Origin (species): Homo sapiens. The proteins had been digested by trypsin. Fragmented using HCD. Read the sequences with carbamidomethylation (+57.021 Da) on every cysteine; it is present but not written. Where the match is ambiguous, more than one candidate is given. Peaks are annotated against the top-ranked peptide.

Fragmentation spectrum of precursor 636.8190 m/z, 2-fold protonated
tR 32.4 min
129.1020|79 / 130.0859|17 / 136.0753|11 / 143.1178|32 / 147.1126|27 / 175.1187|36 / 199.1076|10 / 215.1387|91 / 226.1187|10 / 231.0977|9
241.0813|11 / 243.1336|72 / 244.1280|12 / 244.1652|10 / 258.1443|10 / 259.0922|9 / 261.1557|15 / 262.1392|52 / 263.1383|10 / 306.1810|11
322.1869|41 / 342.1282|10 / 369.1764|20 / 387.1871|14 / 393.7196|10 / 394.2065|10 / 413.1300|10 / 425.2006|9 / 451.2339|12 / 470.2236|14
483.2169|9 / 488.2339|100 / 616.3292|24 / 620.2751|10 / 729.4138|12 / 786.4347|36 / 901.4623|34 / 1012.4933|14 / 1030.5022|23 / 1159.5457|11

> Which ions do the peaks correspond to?
- 147.1126: y1
- 262.1392: y2
- 488.2339: y4
- 616.3292: y5
- 729.4138: y6
- 786.4347: y7
- 393.7196: y7 2+
- 901.4623: y8
- 451.2339: y8 2+
- 1030.5022: y9
- 1159.5457: y10
- 243.1336: b2
- 129.1020: y1-H2O
- 130.0859: y1-NH3
- 244.1280: y2-H2O
- 470.2236: y4-H2O
- 1012.4933: y9-H2O
- 215.1387: a2
- 231.0977: EQ(+0.98)-CO internal
- 241.0813: EQ(+0.98)-H2O internal
- 259.0922: EQ(+0.98) internal
- 342.1282: PED internal

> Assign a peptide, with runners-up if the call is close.
IEQ(+0.98)DGIKPEDK
Conf.: near certain
Competing matches: nothing close

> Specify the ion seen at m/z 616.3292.
m/z 616.3292 is assigned as y5, that is, the last 5 residues (KPEDK), charge 1+.

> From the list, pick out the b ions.
b2.

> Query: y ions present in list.
y1, y2, y4, y5, y6, y7, y8, y9 and y10.